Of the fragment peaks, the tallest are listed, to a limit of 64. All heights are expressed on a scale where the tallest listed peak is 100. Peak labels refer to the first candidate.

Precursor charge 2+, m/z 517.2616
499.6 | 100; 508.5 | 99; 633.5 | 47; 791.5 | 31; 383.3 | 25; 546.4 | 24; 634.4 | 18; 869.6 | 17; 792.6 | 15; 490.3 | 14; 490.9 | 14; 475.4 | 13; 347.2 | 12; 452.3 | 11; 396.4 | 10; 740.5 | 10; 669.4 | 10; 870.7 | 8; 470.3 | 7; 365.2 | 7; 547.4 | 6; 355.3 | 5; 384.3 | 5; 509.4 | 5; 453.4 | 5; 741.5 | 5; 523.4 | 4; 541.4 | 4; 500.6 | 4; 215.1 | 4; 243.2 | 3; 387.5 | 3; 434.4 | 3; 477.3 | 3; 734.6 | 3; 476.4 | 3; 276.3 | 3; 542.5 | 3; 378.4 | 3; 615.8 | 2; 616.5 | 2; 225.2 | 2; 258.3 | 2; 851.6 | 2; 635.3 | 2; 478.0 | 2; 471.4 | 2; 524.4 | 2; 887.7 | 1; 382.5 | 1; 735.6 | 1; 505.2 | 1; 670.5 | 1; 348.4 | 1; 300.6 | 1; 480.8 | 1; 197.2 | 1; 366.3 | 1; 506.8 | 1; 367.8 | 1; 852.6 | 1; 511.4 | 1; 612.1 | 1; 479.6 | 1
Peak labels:
y(2)+	276.3
y(3)+	347.2
y(4)+	475.4
y(5)+	546.4
y(6)+	633.5
y(7)+	734.6
y(8)+	791.5
y(8)++	396.4
b(2)+	243.2
y(6)-NH3+	616.5
b(4)-H2O+	383.3
b(5)-H2O+	470.3
b(6)-H2O+	541.4
b(7)-H2O+	669.4
b(8)-H2O+	740.5
b(9)-H2O+	869.6
p-H2O++	508.5
b(5)-H2O+ iso1	471.4
y(4)+ iso1	476.4
y(5)+ iso1	547.4
y(6)+ iso1	634.4
y(7)+ iso1	735.6
y(8)+ iso1	792.6
b(9)-H2O+ iso1	870.7
Putative peptide: ELGTSAQAEK
How sure: 99%
Lower-ranked matches: n/a
PTMs: none | Molecular formula: C42H72N12O18 | Calculated monoisotopic mass: 1032.5088 Da | Error: -0.1 ppm | Matched intensity: 62% | Bond coverage: 7 of 9 | From protein: Uncharacterized protein (SELMODRAFT_183182, D8S9G4) | Position in protein: 19-28 | Protein's organism: Selaginella moellendorffii | Precursor neutral mass: 1032.509 Da

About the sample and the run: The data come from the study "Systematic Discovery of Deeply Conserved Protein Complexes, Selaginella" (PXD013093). Species sampled: Selaginella moellendorffii. Sample details: run type: fraction series; material: green tissue; extract: native protein extract, size exclusion chromatography; fraction: SEC fraction 03. Proteolysis: trypsin. The peptides were measured on Orbitrap Fusion Lumos. Fragment tolerance: 0.5 m/z.